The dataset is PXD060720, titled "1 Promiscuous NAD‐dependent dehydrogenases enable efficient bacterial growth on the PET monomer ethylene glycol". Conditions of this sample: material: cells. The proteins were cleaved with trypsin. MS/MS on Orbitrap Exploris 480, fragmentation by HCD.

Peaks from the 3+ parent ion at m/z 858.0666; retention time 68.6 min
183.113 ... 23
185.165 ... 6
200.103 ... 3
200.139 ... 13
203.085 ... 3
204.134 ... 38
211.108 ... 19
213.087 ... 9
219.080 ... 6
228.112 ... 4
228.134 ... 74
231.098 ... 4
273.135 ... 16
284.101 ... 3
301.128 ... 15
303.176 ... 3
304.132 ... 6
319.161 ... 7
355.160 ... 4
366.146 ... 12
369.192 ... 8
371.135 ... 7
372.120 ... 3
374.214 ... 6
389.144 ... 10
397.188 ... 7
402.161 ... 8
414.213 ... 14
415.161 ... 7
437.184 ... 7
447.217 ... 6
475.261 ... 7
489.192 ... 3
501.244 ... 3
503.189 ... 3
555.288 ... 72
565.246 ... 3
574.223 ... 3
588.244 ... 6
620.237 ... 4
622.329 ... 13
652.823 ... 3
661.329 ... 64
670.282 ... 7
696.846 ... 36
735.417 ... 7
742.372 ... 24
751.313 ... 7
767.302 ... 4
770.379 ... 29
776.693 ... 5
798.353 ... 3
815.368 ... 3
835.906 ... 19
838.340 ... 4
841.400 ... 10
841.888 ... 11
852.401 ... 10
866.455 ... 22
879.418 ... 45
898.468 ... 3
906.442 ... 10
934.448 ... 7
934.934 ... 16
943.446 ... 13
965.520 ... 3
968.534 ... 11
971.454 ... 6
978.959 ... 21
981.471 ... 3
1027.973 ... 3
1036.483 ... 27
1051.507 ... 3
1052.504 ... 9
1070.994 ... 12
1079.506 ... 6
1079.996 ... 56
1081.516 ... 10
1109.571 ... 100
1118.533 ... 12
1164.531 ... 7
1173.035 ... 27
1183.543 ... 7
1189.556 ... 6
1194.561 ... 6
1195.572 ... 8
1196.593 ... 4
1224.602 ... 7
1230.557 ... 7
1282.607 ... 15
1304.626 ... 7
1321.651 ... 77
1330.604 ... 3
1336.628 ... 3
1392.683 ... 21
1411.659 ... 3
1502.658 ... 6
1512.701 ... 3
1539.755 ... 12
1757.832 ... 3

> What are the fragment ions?
204.134 -> y2+, 319.161 -> y3+, 447.217 -> y5+, 742.372 -> y8+, 898.468 -> y9+, 1109.571 -> y11+, 555.288 -> y11++, 1224.602 -> y12+, 1321.651 -> y13+, 661.329 -> y13++, 1392.683 -> y14+, 696.846 -> y14++, 1539.755 -> y15+, 770.379 -> y15++, 835.906 -> y16++, 1757.832 -> y17+, 879.418 -> y17++, 943.446 -> y18++, 978.959 -> y19++, 1036.483 -> y20++, 1079.996 -> y21++, 1173.035 -> y22++, 228.134 -> b2+, 414.213 -> b3+, 501.244 -> b4+, 815.368 -> b7+, 1304.626 -> y13-NH3+, 934.448 -> y18-H2O++, 934.934 -> y18-NH3++, 1027.973 -> y20-NH3++, 1070.994 -> y21-H2O++, 211.108 -> b2-NH3+, 397.188 -> b3-NH3+, 670.282 -> b6-NH3+, 200.139 -> a2+, 200.103 -> internal-AQ, 213.087 -> internal-PD, 219.080 -> internal-SM, 273.135 -> internal-NW-CO, 301.128 -> internal-NW, 366.146 -> internal-SMF, 371.135 -> internal-WSD-H2O, 389.144 -> internal-WSD, 402.161 -> internal-SDAQ, 437.184 -> internal-SMFA, 503.189 -> internal-NWSD

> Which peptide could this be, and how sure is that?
{"LNWSDAQSMFAPDPNRPPTGADGK": "almost certain, 99%"}
Likely interfering peptide: MATESDDVMLFTAAGR/2 at m/z 857.89, with 203.085 -> b2+, 303.176 -> y3+, 304.132 -> b3+, 374.214 -> y4+, 475.261 -> y5+, 622.329 -> y6+, 735.417 -> y7+, 866.455 -> y8+, 965.520 -> y9+, 1195.572 -> y11+, 1282.607 -> y12+, 1411.659 -> y13+, 1512.701 -> y14+